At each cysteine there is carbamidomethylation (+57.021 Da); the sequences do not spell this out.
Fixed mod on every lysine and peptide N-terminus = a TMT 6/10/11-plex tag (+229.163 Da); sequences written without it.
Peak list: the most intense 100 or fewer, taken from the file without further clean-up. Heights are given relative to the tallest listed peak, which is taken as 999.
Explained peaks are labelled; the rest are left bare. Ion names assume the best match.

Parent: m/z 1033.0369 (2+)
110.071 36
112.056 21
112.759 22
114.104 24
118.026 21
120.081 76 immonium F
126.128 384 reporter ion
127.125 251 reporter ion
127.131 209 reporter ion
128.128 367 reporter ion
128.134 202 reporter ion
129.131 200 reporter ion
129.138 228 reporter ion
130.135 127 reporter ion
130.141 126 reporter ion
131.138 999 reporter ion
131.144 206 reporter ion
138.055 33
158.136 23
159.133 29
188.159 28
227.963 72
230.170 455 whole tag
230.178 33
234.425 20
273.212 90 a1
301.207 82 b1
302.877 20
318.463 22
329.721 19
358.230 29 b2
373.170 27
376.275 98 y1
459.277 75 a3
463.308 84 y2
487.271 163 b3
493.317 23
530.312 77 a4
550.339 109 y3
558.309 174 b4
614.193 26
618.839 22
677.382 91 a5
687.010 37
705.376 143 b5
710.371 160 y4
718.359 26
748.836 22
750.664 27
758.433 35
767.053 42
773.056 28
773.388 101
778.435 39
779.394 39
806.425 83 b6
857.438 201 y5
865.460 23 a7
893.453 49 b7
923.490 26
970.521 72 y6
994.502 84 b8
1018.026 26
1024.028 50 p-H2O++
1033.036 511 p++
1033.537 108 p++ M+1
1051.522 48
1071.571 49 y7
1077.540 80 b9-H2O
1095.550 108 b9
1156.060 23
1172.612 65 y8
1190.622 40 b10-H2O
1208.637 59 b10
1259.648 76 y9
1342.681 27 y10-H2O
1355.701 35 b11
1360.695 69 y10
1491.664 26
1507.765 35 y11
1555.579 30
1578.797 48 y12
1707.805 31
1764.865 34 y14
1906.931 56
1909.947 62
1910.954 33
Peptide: AGEAFTSTTIFCSSK
Match probability: 0.99
PTMs: only the fixed ones
Formula: C85[13C]8H147N19[15N]2O29S
Precursor error: -0.5 ppm
Bonds covered: 14 of 14
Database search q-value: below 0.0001
Source protein: Titin (sls, Q9I7U4)
Residues: 2973-2987

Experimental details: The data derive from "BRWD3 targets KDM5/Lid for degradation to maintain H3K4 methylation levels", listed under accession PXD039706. The sample derives from Drosophila melanogaster. Sample conditions: material: embryos; time: 18-24 h after egg laying; extract: anti-HA immunoprecipitation; mixed conditions: BRWD3-HA IP and Oregon-R control IP, 3 replicates each. Proteins were cut into peptides with trypsin. Instrument used: Orbitrap Fusion. Fragmentation used: HCD.